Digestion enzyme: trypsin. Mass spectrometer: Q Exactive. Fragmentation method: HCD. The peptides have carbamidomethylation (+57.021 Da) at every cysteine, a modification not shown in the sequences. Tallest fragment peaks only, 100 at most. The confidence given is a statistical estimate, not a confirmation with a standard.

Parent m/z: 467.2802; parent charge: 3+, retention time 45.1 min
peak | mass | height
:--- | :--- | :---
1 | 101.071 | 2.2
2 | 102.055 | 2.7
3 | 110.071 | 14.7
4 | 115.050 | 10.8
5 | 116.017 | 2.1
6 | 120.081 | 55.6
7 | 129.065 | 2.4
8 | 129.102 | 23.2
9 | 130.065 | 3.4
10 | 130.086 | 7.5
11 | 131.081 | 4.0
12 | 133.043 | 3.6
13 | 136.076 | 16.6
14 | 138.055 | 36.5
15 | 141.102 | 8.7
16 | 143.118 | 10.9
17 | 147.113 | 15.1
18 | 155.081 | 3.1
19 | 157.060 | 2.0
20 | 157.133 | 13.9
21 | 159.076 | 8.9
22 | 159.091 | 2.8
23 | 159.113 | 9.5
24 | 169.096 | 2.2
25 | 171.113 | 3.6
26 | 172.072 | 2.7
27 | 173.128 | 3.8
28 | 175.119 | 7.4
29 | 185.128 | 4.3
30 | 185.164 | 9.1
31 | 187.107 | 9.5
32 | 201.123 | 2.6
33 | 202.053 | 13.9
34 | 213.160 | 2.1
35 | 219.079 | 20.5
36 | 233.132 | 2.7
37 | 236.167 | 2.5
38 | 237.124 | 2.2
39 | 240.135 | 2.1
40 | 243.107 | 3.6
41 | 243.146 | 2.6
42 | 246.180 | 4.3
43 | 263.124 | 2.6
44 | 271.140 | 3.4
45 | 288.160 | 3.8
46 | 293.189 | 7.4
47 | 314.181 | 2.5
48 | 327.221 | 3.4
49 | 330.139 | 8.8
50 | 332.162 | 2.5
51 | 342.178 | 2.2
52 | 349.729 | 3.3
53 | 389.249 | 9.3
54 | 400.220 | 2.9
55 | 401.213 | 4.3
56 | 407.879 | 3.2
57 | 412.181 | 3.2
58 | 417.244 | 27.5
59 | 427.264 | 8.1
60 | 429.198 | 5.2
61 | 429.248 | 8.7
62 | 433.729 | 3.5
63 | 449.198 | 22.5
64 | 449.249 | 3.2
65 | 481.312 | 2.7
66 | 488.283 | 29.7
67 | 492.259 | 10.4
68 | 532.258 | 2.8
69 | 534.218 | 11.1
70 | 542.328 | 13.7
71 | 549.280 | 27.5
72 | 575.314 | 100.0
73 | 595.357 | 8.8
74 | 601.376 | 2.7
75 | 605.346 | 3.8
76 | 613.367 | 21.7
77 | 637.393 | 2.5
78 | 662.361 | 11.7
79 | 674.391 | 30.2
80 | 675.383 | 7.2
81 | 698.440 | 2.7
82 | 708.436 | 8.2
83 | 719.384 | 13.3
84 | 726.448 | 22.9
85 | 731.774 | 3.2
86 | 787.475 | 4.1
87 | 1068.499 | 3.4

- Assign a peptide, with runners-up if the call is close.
  ALK(gg)SVLVSAGNVK
Estimated confidence: 0.99
Competing matches: none close

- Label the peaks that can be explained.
  y1 (147.113) | y2 (246.180) | y4 (417.244) | y5 (488.283) | y6 (575.314) | y6++ (288.160) | y7 (674.391) | y8 (787.475) | b2 (185.128) | b3 (427.264) | b5 (613.367) | b6 (726.448) | y1-H2O (129.102) | y1-NH3 (130.086) | y4-NH3 (400.220) | b5-H2O (595.357) | b6-H2O (708.436) | a2 (157.133) | internal AGN (243.107) | internal GNV (271.140) | internal SAGN (330.139) | internal AGNV (342.178) | internal K(gg)SV (429.248) | internal LK(gg)SV (542.328)

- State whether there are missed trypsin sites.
  There are none.

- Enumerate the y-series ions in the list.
  y1, y2, y4, y5, y6, y7 and y8.

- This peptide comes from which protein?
  Cytoplasmic dynein 1 heavy chain 1 (Dync1h1, Q9JHU4), residues 2090 to 2102.

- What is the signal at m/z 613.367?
  m/z 613.367 is identified as b5, representing the first 5 residues (ALKSV), charge 1+.